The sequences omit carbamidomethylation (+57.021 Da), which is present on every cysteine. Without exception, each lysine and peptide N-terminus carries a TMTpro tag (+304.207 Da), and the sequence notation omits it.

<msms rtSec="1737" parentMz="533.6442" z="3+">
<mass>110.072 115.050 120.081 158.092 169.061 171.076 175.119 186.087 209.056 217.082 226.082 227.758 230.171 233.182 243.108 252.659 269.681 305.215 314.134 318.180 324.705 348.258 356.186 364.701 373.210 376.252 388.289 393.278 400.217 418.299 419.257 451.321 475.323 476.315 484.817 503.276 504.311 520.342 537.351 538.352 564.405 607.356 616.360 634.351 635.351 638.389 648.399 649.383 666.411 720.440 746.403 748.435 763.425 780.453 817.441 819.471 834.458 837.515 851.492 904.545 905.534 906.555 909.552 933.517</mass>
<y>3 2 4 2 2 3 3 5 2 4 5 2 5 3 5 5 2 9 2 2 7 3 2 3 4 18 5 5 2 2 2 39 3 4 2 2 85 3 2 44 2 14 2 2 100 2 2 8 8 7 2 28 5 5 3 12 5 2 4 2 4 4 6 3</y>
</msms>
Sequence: AQMLANQSK, 99%
Modified residues: only the fixed ones | Elemental formula: C56[13C]14H121N15[15N]4O20S | Monoisotopic mass: 1597.9107 Da | Error: +0.0 ppm | Share of listed intensity explained: 79% | Bonds covered: 8 of 8 | Protein: Ankyrin repeat domain-containing protein 11 (ANKRD11, Q6UB99) | Protein's organism: Homo sapiens
Explained peaks: 635.351 = b3 | 504.311 = b2 | 538.352 = y2 | 451.321 = y1 | 748.435 = b4 | 376.252 = b1 | 607.356 = a3 | 819.471 = b5 | 305.215 = intact tag | 649.383 = y3-NH3 | 666.411 = y3 | 720.440 = a4 | 324.705 = y3-H2O++ | 186.087 = int AN | 780.453 = y4 | 763.425 = y4-NH3 | 243.108 = int NQ | 834.458 = y5-NH3 | 476.315 = a2 | 851.492 = y5 | 520.342 = y2-H2O | 348.258 = a1 | 933.517 = b6 | 648.399 = y3-H2O | 269.681 = y2++ | 158.092 = int AN-CO

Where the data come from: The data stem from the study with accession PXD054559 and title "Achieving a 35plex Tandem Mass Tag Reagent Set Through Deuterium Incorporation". The sample material stems from Homo sapiens. Sample conditions: material: cells. Cleaved with trypsin. Precursors were fragmented using HCD.